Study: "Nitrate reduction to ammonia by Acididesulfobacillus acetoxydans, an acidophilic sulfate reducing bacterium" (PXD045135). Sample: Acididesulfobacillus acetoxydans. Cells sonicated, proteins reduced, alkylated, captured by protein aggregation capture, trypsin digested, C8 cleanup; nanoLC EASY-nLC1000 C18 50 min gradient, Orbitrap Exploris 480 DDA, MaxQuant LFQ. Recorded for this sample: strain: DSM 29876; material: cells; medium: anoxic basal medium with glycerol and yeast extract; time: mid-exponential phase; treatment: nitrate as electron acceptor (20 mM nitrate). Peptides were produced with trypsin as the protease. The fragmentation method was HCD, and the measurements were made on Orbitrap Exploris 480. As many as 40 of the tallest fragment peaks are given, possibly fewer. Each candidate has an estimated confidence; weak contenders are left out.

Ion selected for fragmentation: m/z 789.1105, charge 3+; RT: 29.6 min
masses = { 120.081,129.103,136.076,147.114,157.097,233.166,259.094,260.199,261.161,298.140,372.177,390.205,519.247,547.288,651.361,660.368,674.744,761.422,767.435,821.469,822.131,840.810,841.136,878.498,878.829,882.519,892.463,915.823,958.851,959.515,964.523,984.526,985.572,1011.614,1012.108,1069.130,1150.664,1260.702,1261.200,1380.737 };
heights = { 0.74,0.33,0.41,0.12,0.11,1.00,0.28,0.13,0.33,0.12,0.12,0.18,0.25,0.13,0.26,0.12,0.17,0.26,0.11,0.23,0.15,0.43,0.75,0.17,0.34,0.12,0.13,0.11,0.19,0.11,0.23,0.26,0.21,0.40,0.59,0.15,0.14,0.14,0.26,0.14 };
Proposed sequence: VKHPAPELLPEAVYGLPELHR (60%)
Marked peaks: imm. Y at 136.076 | y5 at 651.361 | y7 at 821.469 | y8 at 984.526 | y12 at 1380.737